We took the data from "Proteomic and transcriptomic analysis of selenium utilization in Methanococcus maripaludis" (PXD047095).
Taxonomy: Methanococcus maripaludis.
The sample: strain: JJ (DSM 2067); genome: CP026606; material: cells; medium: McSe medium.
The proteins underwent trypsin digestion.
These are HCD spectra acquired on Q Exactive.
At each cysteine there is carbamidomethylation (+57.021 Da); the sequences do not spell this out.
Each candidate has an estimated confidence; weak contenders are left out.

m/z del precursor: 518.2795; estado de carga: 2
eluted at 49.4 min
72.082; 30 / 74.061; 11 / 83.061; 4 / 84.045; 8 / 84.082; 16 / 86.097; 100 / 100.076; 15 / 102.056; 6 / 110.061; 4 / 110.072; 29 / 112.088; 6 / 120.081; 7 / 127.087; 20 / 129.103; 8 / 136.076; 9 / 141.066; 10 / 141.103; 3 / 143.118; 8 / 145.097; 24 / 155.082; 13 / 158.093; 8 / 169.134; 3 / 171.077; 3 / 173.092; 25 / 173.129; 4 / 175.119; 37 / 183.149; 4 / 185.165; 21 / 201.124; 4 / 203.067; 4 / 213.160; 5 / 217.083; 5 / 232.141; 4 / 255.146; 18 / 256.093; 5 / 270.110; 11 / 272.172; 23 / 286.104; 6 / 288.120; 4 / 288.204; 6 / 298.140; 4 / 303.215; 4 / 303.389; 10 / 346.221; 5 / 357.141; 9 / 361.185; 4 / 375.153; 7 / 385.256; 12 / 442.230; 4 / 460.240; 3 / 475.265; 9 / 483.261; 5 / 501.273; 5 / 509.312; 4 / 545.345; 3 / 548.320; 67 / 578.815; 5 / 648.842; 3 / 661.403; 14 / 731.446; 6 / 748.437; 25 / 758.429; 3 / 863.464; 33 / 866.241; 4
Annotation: y1 = 175.119 | y2 = 272.172 | y3 = 385.256 | y4 = 548.320 | y5 = 661.403 | y6 = 748.437 | y7 = 863.464 | b2 = 173.092 | b3 = 288.120 | b4 = 375.153 | y1-NH3 = 158.093 | y2-NH3 = 255.146 | b2-H2O = 155.082 | b3-H2O = 270.110 | b4-H2O = 357.141 | a2 = 145.097 | int(SI-CO) = 173.129 | int(SI) = 201.124 | int(DS) = 203.067 | int(TD) = 217.083 | immonium T = 74.061 | immonium L/I = 86.097 | immonium R-NH3 = 112.088 | immonium Y = 136.076
Rank 1: ATDSIYIPR
ID confidence: 0.99
Not ruled out: none close
Elemental formula: C46H74N12O15
Precursor mass error: +4.6 ppm
Backbone bonds with an ion: 7 of 8
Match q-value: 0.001
Protein: A-type ATP synthase subunit A (atpA, Q6LYE7)
Protein positions: 97-105
Neutral mass: 1034.544 Da
Order not shown by the fragments: A1-T2